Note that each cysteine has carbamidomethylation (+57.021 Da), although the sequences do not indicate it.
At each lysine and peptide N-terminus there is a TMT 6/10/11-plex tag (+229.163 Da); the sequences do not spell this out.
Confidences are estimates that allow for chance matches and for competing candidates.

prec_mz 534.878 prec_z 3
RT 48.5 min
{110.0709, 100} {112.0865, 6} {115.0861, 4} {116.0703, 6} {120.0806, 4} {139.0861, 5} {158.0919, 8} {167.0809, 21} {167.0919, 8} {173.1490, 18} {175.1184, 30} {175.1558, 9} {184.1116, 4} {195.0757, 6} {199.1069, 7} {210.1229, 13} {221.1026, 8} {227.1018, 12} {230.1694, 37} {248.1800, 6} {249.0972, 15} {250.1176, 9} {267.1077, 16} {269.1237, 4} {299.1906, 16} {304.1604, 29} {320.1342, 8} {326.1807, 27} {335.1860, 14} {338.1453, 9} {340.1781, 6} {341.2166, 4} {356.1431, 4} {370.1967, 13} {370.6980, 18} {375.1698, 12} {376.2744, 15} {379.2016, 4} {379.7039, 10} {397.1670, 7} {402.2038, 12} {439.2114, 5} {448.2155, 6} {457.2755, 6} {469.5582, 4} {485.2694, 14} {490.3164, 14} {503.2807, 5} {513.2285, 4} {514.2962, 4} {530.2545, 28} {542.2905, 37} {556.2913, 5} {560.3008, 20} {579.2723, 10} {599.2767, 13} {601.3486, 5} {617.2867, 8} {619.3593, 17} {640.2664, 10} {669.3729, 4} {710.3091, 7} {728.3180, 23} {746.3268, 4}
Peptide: S(ph)WGHES(ph)PEER
Reliability: 0.99
Calculated mass: 1601.6116 Da
Share of listed intensity explained: 44%
Protein: G patch domain-containing protein 8 (GPATCH8, Q9UKJ3)
Location: 1009-1018
Order not shown by the fragments: W2-G3, H4-S6, P7-E8
Interpreted peaks:
110.0709: Imm-H
112.0865: Imm-R-NH3
158.0919: y1-NH3
175.1184: y1
230.1694: intact tag
304.1604: y2
340.1781: b4-H3PO4++
356.1431: int. PEE
397.1670: b1
485.2694: b2-H3PO4
513.2285: y4-NH3
530.2545: y4
542.2905: b3-H3PO4
599.2767: y5-H3PO4
640.2664: b3
728.3180: y6-H3PO4

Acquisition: The biological source of the sample is Homo sapiens. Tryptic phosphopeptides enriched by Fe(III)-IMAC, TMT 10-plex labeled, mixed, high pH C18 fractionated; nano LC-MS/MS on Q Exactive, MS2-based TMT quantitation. Conditions of this sample: material: biliary tract cancer cells; strain: KKU-100; time: 15 min; extract: Fe(III)-IMAC phosphopeptide enrichment. Proteolysis: trypsin. Instrument used: Q Exactive.